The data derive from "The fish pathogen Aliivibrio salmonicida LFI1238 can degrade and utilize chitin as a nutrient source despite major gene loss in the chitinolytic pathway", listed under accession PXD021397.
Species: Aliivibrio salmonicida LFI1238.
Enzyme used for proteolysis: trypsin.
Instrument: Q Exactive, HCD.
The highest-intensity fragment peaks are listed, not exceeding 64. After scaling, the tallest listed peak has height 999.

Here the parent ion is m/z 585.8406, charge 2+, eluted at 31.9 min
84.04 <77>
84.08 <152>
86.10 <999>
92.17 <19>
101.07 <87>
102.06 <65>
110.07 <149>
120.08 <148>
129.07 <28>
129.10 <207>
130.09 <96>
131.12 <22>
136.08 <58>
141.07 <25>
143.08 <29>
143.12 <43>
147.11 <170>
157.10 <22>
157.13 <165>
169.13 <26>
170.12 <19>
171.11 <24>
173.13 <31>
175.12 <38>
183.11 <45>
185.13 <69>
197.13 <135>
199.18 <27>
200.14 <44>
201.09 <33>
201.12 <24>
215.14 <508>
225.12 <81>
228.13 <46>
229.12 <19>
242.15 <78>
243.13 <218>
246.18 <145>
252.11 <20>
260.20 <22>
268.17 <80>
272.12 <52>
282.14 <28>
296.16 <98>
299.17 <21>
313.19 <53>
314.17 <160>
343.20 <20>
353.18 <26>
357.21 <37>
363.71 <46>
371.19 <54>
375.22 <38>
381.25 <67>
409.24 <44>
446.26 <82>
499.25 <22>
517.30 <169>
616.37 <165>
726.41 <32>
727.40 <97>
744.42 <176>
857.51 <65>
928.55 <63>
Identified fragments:
Imm-E-H2O 84.04
Imm-K-NH3 84.08
Imm-L/I 86.10
Imm-Q 101.07
a1 102.06
y1-H2O 129.10
y1-NH3 130.09
internal AA 143.08
internal VA-CO 143.12
y1 147.11
internal LA-CO 157.13
internal VA 171.11
internal LA 185.13
internal QV-CO 200.14
internal AE 201.09
internal EV-CO 201.12
a2 215.14
b2-H2O 225.12
internal QV 228.13
internal EV 229.12
internal IQ 242.15
b2 243.13
y2 246.18
internal AAE 272.12
b3-H2O 296.16
internal QVA 299.17
internal AIQ 313.19
b3 314.17
y3-H2O 357.21
y7-H2O²⁺ 363.71
internal VAAE 371.19
y3 375.22
b4-H2O 409.24
y4 446.26
y5 517.30
y6 616.37
y7-H2O 726.41
y7-NH3 727.40
y7 744.42
y8 857.51
y9 928.55
Candidate: ELAIQVAAEVK, 99%
PTMs: none
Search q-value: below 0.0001
Observed mass: 1169.667 Da
Order not shown by the fragments: E1-L2